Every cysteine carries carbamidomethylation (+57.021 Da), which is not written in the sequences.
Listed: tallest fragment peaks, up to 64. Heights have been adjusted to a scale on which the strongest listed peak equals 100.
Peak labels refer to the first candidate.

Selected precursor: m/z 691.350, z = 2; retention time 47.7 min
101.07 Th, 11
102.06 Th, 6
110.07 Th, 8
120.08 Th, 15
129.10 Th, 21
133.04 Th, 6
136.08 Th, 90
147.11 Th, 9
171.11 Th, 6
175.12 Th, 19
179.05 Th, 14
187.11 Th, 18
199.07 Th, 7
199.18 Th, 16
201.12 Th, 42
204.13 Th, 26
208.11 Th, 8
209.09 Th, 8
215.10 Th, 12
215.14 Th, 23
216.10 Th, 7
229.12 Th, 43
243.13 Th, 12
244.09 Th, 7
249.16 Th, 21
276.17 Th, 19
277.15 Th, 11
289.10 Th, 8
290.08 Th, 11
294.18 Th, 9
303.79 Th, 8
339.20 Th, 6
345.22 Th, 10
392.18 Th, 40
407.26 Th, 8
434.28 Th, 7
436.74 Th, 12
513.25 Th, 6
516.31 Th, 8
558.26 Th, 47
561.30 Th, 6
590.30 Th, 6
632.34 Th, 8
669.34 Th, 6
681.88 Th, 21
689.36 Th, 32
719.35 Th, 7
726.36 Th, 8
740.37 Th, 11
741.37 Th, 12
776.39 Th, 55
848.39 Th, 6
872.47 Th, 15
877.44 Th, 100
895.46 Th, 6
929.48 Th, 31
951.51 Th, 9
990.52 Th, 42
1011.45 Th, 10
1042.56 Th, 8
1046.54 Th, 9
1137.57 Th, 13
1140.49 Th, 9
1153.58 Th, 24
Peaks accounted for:
- 877.44: y9+
- 136.08: Imm-Y
- 776.39: y8+
- 229.12: b2+
- 990.52: y10+
- 201.12: a2+
- 392.18: b3+
- 689.36: y7+
- 1153.58: y11+
- 215.14: internal LT
- 249.16: internal IY-CO
- 175.12: y1+
- 277.15: internal IY
- 345.22: y3+
- 632.34: y6+
- 216.10: internal SGA
- 561.30: y5+
- 102.06: Imm-E
- 171.11: internal GI
Hits:
1. DIYLTSGASEGIR - near certain, 99%
PTMs: none
Elemental formula: C59H96N16O22
Matched intensity: 52%
Cleavages seen: 9 of 12
Precursor neutral mass: 1380.685 Da
Residues whose order the peaks leave open: D1-I2, S9-E10, G11-I12
Probable co-eluting peptide: QPIIGPCVQAIGK/2 at m/z 690.88, with y1+ 147.11, y2+ 204.13, b3+ 339.20, y5+ 516.31, y8+ 872.47, y9+ 929.48, y10+ 1042.56

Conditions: The sample under study is from Actinia fragacea. Sample details: material: nematocysts; extract: SDT buffer protein extract, trypsin digest. Digestion of the proteins employed trypsin. MS instrument: Q Exactive HF.